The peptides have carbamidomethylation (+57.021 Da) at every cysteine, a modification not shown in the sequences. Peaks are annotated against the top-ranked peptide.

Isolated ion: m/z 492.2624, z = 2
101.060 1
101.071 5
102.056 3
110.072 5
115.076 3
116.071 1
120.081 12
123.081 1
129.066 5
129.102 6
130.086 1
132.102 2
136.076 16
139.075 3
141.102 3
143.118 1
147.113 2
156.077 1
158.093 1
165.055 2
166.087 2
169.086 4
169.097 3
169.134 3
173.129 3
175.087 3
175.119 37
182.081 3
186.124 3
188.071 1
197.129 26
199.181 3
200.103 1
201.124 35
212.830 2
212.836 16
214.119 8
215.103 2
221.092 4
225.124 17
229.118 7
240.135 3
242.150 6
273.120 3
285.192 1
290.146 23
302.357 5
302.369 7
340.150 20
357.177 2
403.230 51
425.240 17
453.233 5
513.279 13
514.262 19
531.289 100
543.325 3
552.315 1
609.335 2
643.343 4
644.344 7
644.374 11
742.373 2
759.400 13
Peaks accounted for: {"175.12": "y1", "290.15": "y2", "403.23": "y3", "531.29": "y4", "644.37": "y5", "759.40": "y6", "225.12": "b2", "340.15": "b3", "453.23": "b4", "158.09": "y1-NH3", "273.12": "y2-NH3", "513.28": "y4-H2O", "514.26": "y4-NH3", "742.37": "y6-NH3", "197.13": "a2", "425.24": "a4", "201.12": "ID-CO internal", "229.12": "ID internal", "242.15": "IQ internal", "357.18": "DIQ internal", "101.07": "imm(Q)"}
What it could be:
#1 [-17.0265]-QIDIQLDR	0.99
Theoretical neutral mass: 982.5084 Da; Backbone bonds with an ion: 6 of 7; Stretches of unproven order: Q1-I2

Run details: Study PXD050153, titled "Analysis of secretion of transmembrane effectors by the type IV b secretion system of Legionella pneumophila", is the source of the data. Source species: Legionella pneumophila. The protein sample was treated with trypsin for digestion. Instrument used: Q Exactive. Fragmentation used: HCD.